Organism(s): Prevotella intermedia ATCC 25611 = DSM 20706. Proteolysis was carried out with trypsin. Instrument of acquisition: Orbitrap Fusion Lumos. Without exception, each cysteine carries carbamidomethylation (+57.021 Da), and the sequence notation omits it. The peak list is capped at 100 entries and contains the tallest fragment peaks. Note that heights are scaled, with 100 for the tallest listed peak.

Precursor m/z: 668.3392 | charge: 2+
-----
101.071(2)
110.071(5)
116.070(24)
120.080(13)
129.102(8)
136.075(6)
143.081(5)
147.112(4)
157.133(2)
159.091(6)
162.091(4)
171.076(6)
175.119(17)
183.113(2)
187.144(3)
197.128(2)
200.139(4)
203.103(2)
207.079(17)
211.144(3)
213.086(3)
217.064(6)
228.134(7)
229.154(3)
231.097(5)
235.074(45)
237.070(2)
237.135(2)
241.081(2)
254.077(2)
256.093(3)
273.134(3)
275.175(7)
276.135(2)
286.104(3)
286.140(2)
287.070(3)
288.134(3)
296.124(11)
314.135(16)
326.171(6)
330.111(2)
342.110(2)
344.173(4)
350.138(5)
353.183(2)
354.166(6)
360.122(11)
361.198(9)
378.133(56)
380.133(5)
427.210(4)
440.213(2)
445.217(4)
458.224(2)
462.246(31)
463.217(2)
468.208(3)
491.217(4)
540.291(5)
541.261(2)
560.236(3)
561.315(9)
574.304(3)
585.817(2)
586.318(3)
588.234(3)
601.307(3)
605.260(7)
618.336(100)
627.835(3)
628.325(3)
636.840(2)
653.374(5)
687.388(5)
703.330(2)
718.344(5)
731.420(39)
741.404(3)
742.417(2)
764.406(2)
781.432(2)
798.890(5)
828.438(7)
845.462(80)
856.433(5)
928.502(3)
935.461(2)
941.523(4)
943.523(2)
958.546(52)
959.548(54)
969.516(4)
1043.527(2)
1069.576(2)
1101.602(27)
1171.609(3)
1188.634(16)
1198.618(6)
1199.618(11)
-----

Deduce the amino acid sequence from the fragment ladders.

The 2+ precursor at m/z 668.3392 corresponds to a neutral mass of 1334.664 Da.

y series | from C-terminus | start H2O + H+ (19.018):
y1 175.119: +156.101 = R
y2 361.198: +186.079 = W
y3 462.246: +101.048 = T
y4 561.315: +99.069 = V
y5 618.336: +57.021 = G
y6 731.420: +113.084 = L/I
y7 845.462: +114.042 = N
y8 958.546: +113.084 = L/I
y9 1101.602: +143.056 = E(+14.02)
y10 1188.634: +87.032 = S
From the last y ion to the intact peptide (MH+): 147.04 = M(+15.99)

b fragments, read from the N-terminus, starting with one proton (1.007):
b2 235.074: +234.067 = a gap, perhaps M(+15.99) + S
b3 378.133: +143.059 = E(+14.02)
b4 491.217: +113.084 = L/I
b5 605.260: +114.043 = N
b6 718.344: +113.084 = L/I

With a calculated mass of 1334.665 Da, M[Oxidation]SE[Methyl]LNIGVTWR is the matched peptide. The mass differences alone cannot distinguish L from I.

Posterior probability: 0.90
Peak annotations: 159.091 -> immonium W; 171.076 -> b2-CH4SO; 175.119 -> y1; 200.139 -> int LN-CO; 203.103 -> int SE[Methyl]-CO; 207.079 -> a2; 213.086 -> int SE[Methyl]-H2O; 217.064 -> b2-H2O; 228.134 -> int LN; 231.097 -> int SE[Methyl]; 235.074 -> b2; 288.134 -> int TW; 314.135 -> b3-CH4SO; 344.173 -> y2-NH3; 350.138 -> a3; 360.122 -> b3-H2O; 361.198 -> y2; 378.133 -> b3; 445.217 -> y3-NH3; 458.224 -> int SE[Methyl]LN; 462.246 -> y3; 491.217 -> b4; 541.261 -> b5-CH4SO; 561.315 -> y4; 585.817 -> y10-H2O++; 588.234 -> b5-NH3; 601.307 -> y5-NH3; 605.260 -> b5; 618.336 -> y5; 718.344 -> b6; 731.420 -> y6; 828.438 -> y7-NH3; 845.462 -> y7; 941.523 -> y8-NH3; 958.546 -> y8; 959.548 -> y8 iso1; 1101.602 -> y9; 1171.609 -> y10-NH3; 1188.634 -> y10